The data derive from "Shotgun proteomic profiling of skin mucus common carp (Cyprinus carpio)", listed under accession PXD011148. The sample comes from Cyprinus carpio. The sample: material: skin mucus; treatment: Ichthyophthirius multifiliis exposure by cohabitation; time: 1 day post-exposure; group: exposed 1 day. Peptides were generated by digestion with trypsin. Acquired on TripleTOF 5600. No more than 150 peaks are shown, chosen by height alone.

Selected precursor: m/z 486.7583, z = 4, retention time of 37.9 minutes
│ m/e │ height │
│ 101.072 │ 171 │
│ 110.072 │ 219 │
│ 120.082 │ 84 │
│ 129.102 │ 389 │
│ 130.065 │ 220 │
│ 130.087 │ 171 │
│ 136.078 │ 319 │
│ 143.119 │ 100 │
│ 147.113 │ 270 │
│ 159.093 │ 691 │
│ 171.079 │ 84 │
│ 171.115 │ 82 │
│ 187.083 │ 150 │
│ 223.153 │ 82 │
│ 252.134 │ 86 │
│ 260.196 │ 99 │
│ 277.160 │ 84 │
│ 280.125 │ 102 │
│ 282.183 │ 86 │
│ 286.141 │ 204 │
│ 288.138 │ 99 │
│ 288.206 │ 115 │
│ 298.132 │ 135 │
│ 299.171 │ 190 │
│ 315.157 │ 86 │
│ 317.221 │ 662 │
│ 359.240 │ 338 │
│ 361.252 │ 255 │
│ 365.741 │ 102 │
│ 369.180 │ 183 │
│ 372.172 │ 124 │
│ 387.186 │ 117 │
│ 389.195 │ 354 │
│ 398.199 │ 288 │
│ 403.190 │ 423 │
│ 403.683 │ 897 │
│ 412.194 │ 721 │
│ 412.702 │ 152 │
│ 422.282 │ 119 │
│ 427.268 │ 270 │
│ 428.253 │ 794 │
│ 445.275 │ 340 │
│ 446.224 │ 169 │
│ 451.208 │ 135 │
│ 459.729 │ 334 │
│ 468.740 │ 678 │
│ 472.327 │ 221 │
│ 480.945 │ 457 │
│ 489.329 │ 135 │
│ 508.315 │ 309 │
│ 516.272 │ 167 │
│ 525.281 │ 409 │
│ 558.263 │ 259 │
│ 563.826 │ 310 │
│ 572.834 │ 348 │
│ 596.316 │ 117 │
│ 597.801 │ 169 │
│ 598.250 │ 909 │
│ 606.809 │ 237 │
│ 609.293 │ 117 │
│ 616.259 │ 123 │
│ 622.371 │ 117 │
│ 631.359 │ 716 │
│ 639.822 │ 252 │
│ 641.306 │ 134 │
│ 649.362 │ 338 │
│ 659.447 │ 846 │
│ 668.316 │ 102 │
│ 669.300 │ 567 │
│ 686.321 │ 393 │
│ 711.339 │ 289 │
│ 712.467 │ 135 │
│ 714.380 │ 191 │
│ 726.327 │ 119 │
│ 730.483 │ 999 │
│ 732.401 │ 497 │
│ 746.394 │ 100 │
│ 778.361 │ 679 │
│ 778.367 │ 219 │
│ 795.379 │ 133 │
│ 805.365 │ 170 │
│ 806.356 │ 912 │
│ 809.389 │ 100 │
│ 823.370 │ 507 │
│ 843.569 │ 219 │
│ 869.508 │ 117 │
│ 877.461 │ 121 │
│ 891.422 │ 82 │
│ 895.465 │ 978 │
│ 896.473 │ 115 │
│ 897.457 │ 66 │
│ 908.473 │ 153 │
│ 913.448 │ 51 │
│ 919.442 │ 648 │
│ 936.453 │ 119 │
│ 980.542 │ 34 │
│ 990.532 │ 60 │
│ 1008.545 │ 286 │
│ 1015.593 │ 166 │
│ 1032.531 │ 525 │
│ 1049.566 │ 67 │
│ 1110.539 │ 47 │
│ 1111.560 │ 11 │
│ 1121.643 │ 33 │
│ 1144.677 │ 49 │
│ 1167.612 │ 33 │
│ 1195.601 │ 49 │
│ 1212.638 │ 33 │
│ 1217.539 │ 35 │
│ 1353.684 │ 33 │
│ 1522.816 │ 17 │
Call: QGSREQHIIYTWQGLK
Assignment confidence: 99%
Runners-up: none found
PTMs: none; Chemical formula: C87H134N26O25; Error: +1.4 ppm; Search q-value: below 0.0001; Neutral mass: 1943.004 Da; Stretches of unproven order: G2-E5
Marked peaks:
* 147.113 = y1
* 260.196 = y2
* 317.221 = y3
* 445.275 = y4
* 631.359 = y5
* 732.401 = y6
* 895.465 = y7
* 1008.545 = y8
* 1121.643 = y9
* 908.473 = y15 2+
* 558.263 = b5
* 686.321 = b6
* 823.370 = b7
* 412.194 = b7 2+
* 936.453 = b8
* 468.740 = b8 2+
* 1049.566 = b9
* 525.281 = b9 2+
* 606.809 = b10 2+
* 129.102 = y1-H2O
* 130.087 = y1-NH3
* 427.268 = y4-H2O
* 428.253 = y4-NH3
* 714.380 = y6-H2O
* 877.461 = y7-H2O
* 990.532 = y8-H2O
* 668.316 = b6-H2O
* 669.300 = b6-NH3
* 805.365 = b7-H2O
* 806.356 = b7-NH3
* 403.190 = b7-H2O 2+
* 403.683 = b7-NH3 2+
* 919.442 = b8-NH3
* 459.729 = b8-H2O 2+
* 1032.531 = b9-NH3
* 516.272 = b9-H2O 2+
* 1195.601 = b10-NH3
* 597.801 = b10-H2O 2+
* 101.072 = a1
* 299.171 = internal-QGL
* 110.072 = immonium H
* 136.078 = immonium Y
* 159.093 = immonium W
* 896.473 = y7 13C